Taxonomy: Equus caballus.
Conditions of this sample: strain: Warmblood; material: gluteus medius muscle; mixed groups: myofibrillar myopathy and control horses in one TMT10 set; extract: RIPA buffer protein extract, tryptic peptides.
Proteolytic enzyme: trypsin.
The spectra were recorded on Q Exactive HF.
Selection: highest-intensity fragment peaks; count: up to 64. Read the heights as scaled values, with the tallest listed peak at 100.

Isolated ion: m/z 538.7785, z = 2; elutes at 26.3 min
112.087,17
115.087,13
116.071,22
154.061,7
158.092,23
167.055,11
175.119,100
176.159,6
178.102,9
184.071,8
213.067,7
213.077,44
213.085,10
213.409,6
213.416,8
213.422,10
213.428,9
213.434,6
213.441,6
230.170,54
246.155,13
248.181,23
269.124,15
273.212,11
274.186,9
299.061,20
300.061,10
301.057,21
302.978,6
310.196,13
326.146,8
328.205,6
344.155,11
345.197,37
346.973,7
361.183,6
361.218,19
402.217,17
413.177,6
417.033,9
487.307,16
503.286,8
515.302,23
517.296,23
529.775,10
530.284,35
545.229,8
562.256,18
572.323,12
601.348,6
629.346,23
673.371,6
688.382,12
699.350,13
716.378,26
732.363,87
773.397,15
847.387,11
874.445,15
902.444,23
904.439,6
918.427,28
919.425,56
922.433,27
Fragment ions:
ion	m/z
y1	175.119
y3	361.183
y6	562.256
y8	732.363
b1	345.197
b2	402.217
b3	515.302
b4	572.323
b5	629.346
b6	716.378
b7	773.397
b8	902.444
y1-NH3	158.092
y3-NH3	344.155
y6-NH3	545.229
a3	487.307
a5	601.348
a6	688.382
a8	874.445
prec-H2O++	529.775
R-NH3 immonium	112.087
intact tag	230.170
Matches: {"(tmt)-DGIGGSGER": "almost certain"}
Calculated mass: 1075.5461 Da; Error: -3.4 ppm; Matched intensity: 49%; Backbone bonds with an ion: 8 of 8; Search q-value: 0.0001; Protein match: Immunoglobulin-like and fibronectin type III domain-containing protein 1 (A0A5F5PZP4); Protein positions: 1266-1274; Residues the ladder does not order: none